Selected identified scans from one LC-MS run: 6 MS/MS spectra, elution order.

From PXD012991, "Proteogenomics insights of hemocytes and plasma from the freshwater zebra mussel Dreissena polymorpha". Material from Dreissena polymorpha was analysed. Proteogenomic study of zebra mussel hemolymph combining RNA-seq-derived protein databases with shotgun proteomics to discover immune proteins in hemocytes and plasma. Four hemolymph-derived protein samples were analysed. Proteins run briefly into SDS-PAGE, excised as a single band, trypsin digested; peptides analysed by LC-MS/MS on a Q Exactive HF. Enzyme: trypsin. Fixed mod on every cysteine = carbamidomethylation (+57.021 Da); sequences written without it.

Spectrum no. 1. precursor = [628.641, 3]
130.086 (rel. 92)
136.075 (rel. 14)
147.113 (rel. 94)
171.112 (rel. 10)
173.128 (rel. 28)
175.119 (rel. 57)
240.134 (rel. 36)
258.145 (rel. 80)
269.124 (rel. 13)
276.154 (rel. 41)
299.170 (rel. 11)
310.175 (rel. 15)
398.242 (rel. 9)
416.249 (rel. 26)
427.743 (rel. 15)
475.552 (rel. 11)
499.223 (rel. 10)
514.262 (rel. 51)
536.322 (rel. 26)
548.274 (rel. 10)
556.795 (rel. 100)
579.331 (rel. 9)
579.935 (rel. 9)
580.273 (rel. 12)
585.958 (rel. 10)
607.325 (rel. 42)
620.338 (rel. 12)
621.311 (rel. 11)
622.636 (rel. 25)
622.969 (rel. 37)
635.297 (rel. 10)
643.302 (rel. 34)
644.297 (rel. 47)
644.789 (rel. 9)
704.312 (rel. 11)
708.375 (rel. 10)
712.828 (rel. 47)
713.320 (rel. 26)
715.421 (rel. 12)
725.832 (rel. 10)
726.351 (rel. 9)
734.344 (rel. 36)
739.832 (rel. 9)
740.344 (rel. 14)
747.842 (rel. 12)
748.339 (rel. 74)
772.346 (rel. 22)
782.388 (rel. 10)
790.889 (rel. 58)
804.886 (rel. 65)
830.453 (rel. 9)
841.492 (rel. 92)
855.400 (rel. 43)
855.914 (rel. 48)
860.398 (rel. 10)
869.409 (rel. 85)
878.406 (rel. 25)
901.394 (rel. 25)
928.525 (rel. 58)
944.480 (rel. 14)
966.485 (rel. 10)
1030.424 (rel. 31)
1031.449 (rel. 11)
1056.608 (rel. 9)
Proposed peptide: ERLDEEEETRHALEK [secure, 99%]
Elemental formula: C77H126N24O31; Observed mass: 1882.901 Da
Peak annotations:
* 130.09 = y1-NH3
* 147.11 = y1
* 258.15 = y2-H2O
* 269.12 = b2-NH3
* 276.15 = y2
* 299.17 = y5²⁺
* 427.74 = y7²⁺
* 514.26 = b4
* 548.27 = y9-NH3²⁺
* 556.80 = y9²⁺
* 579.33 = y5-H2O
* 621.31 = y10²⁺
* 622.64 = prec-H2O³⁺
* 622.97 = prec-NH3³⁺
* 635.30 = b10-H2O²⁺
* 643.30 = b5
* 644.30 = b10²⁺
* 704.31 = b11-NH3²⁺
* 712.83 = b11²⁺
* 734.34 = y12-H2O²⁺
* 739.83 = b12-NH3²⁺
* 748.34 = b12²⁺
* 772.35 = b6
* 790.89 = y13-H2O²⁺
* 804.89 = b13²⁺
* 860.40 = b14-H2O²⁺
* 869.41 = b14²⁺
* 901.39 = b7
* 966.49 = y8-NH3
* 1030.42 = b8

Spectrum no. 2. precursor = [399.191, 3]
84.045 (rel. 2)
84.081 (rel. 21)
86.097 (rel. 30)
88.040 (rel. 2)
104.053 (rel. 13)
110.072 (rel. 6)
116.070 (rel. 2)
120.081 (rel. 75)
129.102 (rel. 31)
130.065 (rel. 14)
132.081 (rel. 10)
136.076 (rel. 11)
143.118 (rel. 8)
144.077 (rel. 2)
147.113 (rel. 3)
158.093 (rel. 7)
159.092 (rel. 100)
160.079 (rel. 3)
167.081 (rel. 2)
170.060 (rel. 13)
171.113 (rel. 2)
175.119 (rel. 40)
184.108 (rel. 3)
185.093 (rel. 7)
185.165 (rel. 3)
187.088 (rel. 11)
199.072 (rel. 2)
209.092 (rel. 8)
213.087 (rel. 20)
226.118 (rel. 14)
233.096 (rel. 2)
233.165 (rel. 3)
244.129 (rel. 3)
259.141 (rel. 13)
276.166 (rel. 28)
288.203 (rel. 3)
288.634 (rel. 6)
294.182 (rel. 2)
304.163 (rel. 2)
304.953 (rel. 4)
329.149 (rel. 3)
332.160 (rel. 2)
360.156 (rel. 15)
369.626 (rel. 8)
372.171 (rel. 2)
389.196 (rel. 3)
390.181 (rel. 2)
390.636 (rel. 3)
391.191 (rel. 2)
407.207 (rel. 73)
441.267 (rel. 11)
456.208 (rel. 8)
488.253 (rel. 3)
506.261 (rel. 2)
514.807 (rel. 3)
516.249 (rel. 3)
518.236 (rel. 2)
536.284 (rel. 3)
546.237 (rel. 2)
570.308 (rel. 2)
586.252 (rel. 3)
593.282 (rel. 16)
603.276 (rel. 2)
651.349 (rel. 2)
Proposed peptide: DKPDFWMTR [secure, 98%]
Elemental formula: C54H78N14O15S; Observed mass: 1194.551 Da
Peak annotations:
* 84.08 = immonium K-NH3
* 88.04 = a1
* 104.05 = immonium M
* 120.08 = immonium F
* 158.09 = y1-NH3
* 159.09 = immonium W
* 175.12 = y1
* 185.09 = int(PD-CO)
* 213.09 = int(PD)
* 226.12 = b2-H2O
* 233.10 = int(MT)
* 244.13 = b2
* 259.14 = y2-NH3
* 276.17 = y2
* 288.63 = y4-NH3²⁺
* 360.16 = int(PDF)
* 389.20 = y3-H2O
* 390.18 = y3-NH3
* 407.21 = y3
* 456.21 = b4
* 488.25 = int(KPDF)
* 546.24 = int(PDFW)
* 586.25 = b5-NH3
* 593.28 = y4
* 603.28 = b5

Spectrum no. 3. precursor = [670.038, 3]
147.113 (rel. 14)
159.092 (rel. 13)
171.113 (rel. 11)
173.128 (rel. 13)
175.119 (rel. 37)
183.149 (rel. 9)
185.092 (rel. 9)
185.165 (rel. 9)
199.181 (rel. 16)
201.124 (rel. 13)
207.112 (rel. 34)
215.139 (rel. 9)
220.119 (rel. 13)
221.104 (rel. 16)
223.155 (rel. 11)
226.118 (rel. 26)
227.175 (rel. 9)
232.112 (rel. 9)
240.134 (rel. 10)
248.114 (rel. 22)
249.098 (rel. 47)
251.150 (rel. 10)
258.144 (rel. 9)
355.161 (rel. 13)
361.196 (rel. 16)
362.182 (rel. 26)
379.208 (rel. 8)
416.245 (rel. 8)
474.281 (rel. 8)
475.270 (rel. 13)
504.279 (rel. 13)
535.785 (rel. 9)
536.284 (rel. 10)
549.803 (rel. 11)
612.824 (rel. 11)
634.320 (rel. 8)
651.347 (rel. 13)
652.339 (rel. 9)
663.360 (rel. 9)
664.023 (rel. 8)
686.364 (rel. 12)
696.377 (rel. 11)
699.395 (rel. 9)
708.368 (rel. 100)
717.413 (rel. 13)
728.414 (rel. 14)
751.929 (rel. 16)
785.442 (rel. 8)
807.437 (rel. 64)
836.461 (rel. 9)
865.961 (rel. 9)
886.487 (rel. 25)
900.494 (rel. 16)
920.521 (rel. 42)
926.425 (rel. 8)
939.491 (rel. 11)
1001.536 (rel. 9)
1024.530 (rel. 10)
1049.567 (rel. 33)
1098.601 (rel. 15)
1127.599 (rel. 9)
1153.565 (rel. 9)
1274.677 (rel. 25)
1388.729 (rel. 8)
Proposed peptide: QHLLKNPQELVGFLSER [secure, 99%]
Elemental formula: C90H146N26O26; Observed mass: 2007.092 Da
Peak annotations:
* 173.13 = int(LS-CO)
* 175.12 = y1
* 199.18 = int(LL-CO)
* 201.12 = int(LS)
* 223.16 = int(HL-CO)
* 226.12 = int(PQ)
* 227.18 = int(LL)
* 248.11 = b2-H2O
* 249.10 = b2-NH3
* 251.15 = int(HL)
* 355.16 = int(PQE)
* 361.20 = b3-H2O
* 362.18 = b3-NH3
* 379.21 = b3
* 416.25 = b7²⁺
* 474.28 = b4-H2O
* 475.27 = b4-NH3
* 504.28 = y4
* 536.28 = b9-NH3²⁺
* 634.32 = y5-NH3
* 651.35 = y5
* 708.37 = y6
* 807.44 = y7
* 920.52 = y8
* 1049.57 = y9
* 1274.68 = y11
* 1388.73 = y12

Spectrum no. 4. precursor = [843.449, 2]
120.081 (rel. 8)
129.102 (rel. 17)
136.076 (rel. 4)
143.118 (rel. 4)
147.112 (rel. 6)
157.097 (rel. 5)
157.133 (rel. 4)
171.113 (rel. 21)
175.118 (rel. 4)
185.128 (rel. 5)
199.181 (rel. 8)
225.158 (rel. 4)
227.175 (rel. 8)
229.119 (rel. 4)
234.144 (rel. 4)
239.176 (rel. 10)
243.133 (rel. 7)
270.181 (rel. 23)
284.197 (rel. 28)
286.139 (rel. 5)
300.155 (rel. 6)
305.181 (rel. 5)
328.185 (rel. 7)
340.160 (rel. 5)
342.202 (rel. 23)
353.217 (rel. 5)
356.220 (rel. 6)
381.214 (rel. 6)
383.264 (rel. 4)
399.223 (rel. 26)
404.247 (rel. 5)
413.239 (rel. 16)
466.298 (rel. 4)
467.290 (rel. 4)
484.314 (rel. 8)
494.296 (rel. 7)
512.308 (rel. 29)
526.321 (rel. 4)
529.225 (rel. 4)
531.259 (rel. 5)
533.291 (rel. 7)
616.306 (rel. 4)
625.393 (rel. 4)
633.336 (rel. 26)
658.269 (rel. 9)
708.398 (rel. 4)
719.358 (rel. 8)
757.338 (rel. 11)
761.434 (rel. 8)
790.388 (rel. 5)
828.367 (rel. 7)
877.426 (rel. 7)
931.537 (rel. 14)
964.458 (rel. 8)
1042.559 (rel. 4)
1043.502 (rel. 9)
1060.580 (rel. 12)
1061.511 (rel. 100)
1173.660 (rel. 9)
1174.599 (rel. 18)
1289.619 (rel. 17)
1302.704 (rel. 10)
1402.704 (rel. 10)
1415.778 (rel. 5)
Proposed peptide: VAILDLPSSAGEEVASK [secure, 99%]
Elemental formula: C73H124N18O27; Observed mass: 1684.883 Da
Peak annotations:
* 129.10 = y1-H2O
* 143.12 = a2
* 147.11 = y1
* 157.13 = int(AI-CO)
* 171.11 = b2
* 185.13 = int(AI)
* 199.18 = int(IL-CO)
* 227.18 = int(IL)
* 229.12 = int(LD)
* 234.14 = y2
* 284.20 = b3
* 300.16 = int(EVA)
* 305.18 = y3
* 342.20 = int(ILD)
* 404.25 = y4
* 413.24 = int(AILD)
* 484.31 = a5
* 494.30 = b5-H2O
* 512.31 = b5
* 529.23 = int(PSSAGE)
* 531.26 = y11²⁺
* 533.29 = y5
* 625.39 = b6
* 719.36 = y7
* 790.39 = y8
* 877.43 = y9
* 964.46 = y10
* 1043.50 = y11-H2O
* 1061.51 = y11
* 1174.60 = y12
* 1289.62 = y13
* 1402.70 = y14

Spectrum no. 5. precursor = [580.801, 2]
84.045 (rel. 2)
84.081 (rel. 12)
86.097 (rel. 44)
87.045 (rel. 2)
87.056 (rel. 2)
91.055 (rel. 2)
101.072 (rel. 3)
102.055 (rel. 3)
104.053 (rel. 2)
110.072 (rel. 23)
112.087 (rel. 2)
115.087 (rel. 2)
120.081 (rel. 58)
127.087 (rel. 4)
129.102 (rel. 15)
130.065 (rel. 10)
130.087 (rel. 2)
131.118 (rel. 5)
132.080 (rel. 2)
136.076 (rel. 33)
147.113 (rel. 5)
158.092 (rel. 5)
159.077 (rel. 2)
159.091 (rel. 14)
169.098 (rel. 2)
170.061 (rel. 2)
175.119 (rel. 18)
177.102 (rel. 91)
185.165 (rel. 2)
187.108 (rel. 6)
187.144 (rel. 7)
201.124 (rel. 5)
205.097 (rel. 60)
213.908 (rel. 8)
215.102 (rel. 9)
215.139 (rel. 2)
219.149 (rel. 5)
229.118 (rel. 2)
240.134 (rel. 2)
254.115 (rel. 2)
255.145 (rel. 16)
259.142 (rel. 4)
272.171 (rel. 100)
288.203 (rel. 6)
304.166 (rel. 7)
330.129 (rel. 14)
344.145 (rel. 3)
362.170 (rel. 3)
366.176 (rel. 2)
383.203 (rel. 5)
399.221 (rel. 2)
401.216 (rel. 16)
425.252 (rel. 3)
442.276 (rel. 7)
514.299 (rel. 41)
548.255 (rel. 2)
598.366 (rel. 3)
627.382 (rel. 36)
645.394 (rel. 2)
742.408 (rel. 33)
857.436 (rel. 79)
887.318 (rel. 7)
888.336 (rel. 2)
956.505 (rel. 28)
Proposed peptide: TLWLDLDER [probable, 90%]
Elemental formula: C52H81N13O17; Observed mass: 1159.587 Da
Peak annotations:
* 84.05 = immonium E-H2O
* 86.10 = immonium L/I
* 102.06 = immonium E
* 112.09 = immonium R-NH3
* 158.09 = y1-NH3
* 159.09 = immonium W
* 175.12 = y1
* 187.14 = a2
* 215.14 = b2
* 344.15 = int(DLD)
* 383.20 = b3-H2O
* 401.22 = b3
* 514.30 = b4
* 742.41 = b6
* 857.44 = b7

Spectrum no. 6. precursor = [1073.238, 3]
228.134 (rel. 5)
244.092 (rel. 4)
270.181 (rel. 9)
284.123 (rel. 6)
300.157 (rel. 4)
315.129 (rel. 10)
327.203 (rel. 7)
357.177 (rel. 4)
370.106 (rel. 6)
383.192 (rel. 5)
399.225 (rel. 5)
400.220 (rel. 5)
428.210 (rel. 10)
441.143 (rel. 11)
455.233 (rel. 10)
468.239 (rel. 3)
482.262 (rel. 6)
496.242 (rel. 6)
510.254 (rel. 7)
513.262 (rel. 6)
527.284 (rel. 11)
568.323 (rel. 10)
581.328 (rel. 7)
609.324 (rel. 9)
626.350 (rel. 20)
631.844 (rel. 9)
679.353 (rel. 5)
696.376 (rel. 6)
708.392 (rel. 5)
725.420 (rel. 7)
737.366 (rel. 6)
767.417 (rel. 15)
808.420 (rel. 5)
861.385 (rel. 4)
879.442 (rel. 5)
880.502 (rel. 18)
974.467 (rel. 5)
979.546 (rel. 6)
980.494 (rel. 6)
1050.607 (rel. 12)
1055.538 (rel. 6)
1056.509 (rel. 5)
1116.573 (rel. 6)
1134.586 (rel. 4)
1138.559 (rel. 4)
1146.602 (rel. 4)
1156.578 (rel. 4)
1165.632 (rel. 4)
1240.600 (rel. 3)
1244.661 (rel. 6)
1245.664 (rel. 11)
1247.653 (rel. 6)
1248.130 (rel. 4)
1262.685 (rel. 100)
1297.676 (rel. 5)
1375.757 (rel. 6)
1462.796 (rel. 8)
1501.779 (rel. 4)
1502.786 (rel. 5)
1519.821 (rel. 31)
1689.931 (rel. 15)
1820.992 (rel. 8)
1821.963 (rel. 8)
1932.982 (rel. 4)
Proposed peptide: VVAENLVSDGATLQMGIGSIPDAVLAQLGNHK [secure, 99%]
Elemental formula: C139H233N39O46S; Observed mass: 3216.692 Da
Peak annotations:
* 228.13 = int(NL)
* 244.09 = int(EN)
* 270.18 = b3
* 284.12 = int(PDA)
* 300.16 = int(VAE)
* 315.13 = int(AEN)
* 327.20 = int(NLV)
* 357.18 = int(ENL)
* 383.19 = int(PDAV)
* 399.23 = b4
* 455.23 = y4
* 496.24 = b5-NH3
* 513.26 = b5
* 568.32 = y5
* 609.32 = b6-NH3
* 626.35 = b6
* 631.84 = y12²⁺
* 679.35 = y6-NH3
* 696.38 = y6
* 708.39 = b7-NH3
* 725.42 = b7
* 767.42 = y7
* 880.50 = y8
* 1050.61 = y10
* 1055.54 = b11
* 1138.56 = b12-H2O
* 1156.58 = b12
* 1165.63 = y11
* 1244.66 = y12-H2O
* 1245.66 = y12-NH3
* 1262.69 = y12
* 1375.76 = y13
* 1462.80 = y14
* 1501.78 = y30-NH3²⁺
* 1502.79 = y15-NH3
* 1519.82 = y15
* 1689.93 = y17
* 1820.99 = y18